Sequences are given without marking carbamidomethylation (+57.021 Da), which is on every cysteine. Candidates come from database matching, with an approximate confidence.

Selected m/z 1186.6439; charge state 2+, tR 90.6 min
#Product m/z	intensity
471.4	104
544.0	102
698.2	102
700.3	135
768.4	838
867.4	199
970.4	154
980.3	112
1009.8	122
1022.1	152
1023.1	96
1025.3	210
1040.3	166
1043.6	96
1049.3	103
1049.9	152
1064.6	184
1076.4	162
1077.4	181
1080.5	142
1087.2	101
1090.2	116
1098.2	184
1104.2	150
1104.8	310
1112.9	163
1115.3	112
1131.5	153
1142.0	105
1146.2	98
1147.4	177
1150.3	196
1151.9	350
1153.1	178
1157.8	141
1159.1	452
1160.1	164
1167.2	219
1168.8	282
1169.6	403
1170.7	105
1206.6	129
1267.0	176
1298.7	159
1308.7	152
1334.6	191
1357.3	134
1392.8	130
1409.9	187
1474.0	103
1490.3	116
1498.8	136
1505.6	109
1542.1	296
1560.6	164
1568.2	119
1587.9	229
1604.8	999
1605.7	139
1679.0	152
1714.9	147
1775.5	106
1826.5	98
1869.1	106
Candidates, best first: {"LDQILLNGNNIAILVPGGSPPDAA": "60%"}
Measured neutral mass: 2371.273 Da
Fragment ions:
y(9): 768.4
y(11): 980.3
y(16): 1505.6
b(13): 1392.8
b(15): 1604.8
b(10)-18: 1077.4
b(15)-17: 1587.9
y(10) or b(8): 867.4
b(15) 13C: 1605.7

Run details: The proteins had been digested by trypsin. Ion dissociation was performed by CID. Fragment m/z values are accurate only to about 0.5.